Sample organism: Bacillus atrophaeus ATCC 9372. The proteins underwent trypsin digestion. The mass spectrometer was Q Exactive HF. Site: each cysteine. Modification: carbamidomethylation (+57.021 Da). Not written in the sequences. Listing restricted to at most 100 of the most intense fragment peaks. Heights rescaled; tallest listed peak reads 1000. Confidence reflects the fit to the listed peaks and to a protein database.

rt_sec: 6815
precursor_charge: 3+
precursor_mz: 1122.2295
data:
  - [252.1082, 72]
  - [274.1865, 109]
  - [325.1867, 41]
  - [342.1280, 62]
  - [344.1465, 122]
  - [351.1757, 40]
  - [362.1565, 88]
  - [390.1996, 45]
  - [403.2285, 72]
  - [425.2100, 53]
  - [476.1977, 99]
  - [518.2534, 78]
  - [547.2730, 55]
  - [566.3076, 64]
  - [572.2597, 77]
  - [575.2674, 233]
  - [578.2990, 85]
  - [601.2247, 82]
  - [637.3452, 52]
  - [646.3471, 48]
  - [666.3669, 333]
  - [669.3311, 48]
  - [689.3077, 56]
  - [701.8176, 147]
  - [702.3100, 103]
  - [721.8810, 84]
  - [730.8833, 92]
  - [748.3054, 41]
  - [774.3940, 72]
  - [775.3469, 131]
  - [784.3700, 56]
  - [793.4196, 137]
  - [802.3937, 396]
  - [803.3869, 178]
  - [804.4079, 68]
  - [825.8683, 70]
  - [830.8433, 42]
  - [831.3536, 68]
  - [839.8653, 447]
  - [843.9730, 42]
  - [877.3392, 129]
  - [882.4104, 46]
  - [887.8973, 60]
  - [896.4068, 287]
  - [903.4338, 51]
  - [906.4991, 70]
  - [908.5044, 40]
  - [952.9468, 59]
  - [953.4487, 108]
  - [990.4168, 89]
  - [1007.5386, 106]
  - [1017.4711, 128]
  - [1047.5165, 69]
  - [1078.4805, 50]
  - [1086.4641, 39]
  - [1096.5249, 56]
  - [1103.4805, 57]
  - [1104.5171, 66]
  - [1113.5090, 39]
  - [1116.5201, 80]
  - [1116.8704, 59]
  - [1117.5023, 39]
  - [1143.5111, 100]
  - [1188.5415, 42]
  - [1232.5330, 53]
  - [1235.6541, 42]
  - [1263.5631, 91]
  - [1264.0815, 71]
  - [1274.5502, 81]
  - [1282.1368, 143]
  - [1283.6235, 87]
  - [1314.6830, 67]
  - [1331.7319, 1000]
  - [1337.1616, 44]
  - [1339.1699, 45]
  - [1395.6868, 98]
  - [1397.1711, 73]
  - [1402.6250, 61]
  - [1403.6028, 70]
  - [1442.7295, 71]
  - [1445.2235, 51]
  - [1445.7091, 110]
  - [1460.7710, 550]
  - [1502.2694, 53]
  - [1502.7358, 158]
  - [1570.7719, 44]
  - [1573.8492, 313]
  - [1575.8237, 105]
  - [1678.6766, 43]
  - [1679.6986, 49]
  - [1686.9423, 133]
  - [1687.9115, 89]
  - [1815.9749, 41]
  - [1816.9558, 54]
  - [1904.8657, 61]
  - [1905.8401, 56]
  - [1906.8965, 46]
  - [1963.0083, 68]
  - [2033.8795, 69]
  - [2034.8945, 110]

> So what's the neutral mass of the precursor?
Multiplying (m/z − 1.00728) by 3 gives a neutral mass of 3363.667 Da.

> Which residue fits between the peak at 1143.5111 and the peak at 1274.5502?
The gap amounts to 131.0391; the matching residue is methionine (M) at residue mass 131.0405.

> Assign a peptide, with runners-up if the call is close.
SHHNVGGLPEDMQFELIEPLNTLFKDEVR (confidence 99%)

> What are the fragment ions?
int. HN: 252.1082
y(2)+: 274.1865
int. PLN: 325.1867
int. PED: 342.1280
b(3)-H2O+: 344.1465
int. HNV: 351.1757
b(3)+: 362.1565
int. FEL: 390.1996
y(3)+: 403.2285
b(4)+: 476.1977
y(4)+: 518.2534
a(5)+: 547.2730
b(11)++: 572.2597
b(5)+: 575.2674
int. PEDMQ: 601.2247
y(5)+: 646.3471
y(11)++: 666.3669
b(7)+: 689.3077
b(13)++: 701.8176
y(12)-H2O++: 721.8810
y(12)++: 730.8833
a(8)+: 774.3940
b(14)++: 775.3469
b(8)-H2O+: 784.3700
y(6)+: 793.4196
b(8)+: 802.3937
b(15)-NH3++: 831.3536
b(15)++: 839.8653
y(14)++: 843.9730
b(9)-NH3+: 882.4104
b(16)-NH3++: 887.8973
b(16)++: 896.4068
y(7)+: 906.4991
y(15)++: 908.5044
b(17)++: 952.9468
b(17)++ isotope: 953.4487
y(8)+: 1007.5386
b(18)++: 1017.4711
b(11)+: 1143.5111
b(12)+: 1274.5502
y(21)++: 1282.1368
y(11)-NH3+: 1314.6830
y(11)+: 1331.7319
y(24)++: 1395.6868
b(13)+: 1402.6250
y(25)++: 1445.2235
y(12)+: 1460.7710
y(26)++: 1502.2694
y(27)++: 1570.7719
y(13)+: 1573.8492
y(14)+: 1686.9423
y(15)+: 1815.9749
b(17)+: 1904.8657

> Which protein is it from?
GMP synthase [glutamine-hydrolyzing] (guaA, A0ABN3Z535), residues 345 to 373.